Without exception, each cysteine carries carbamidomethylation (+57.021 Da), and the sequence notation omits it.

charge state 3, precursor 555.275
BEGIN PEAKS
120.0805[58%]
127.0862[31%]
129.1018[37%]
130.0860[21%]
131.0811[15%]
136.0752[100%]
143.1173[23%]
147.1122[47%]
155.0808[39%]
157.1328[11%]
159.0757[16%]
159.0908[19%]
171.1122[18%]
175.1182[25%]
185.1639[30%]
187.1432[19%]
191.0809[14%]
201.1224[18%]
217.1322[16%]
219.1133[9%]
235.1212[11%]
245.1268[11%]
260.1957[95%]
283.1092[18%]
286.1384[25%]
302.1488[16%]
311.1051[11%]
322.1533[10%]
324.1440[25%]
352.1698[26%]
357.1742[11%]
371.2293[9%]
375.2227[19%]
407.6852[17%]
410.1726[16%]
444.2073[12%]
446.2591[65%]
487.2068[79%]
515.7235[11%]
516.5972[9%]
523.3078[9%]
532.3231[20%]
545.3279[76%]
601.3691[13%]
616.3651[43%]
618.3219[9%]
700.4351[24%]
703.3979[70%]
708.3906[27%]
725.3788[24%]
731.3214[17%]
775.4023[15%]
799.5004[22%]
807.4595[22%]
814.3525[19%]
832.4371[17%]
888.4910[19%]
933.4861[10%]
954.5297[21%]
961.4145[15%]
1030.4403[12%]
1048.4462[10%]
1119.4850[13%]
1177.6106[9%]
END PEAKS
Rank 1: YWHPFTESAVADIK - firm
Monoisotopic mass: 1662.8042 Da | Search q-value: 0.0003 | Order taken from the database: Y1-H3, P4-F5
What each peak is:
120.0805	immonium F
129.1018	y1-H2O
130.0860	y1-NH3
131.0811	internal SA-CO
136.0752	immonium Y
143.1173	internal AV-CO
147.1122	y1
159.0757	internal SA
159.0908	immonium W
171.1122	internal AV
217.1322	internal PF-CO
245.1268	internal PF
260.1957	y2
286.1384	internal VAD
322.1533	a2
324.1440	internal WH
357.1742	internal AVAD
375.2227	y3
407.6852	b6-H2O++
446.2591	y4
487.2068	b3
515.7235	b8-H2O++
545.3279	y5
616.3651	y6
703.3979	y7
731.3214	b5
832.4371	y8
933.4861	y9
961.4145	b7
1030.4403	b8-H2O
1048.4462	b8
1119.4850	b9
1177.6106	y11

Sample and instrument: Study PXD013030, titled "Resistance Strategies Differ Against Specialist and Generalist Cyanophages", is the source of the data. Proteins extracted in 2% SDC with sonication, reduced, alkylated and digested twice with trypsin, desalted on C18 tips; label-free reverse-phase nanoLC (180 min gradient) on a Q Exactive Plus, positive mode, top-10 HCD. Experimental condition: organism: Synechococcus; treatment: cyanophage infection. Proteolysis: trypsin. Fragmentation used: HCD.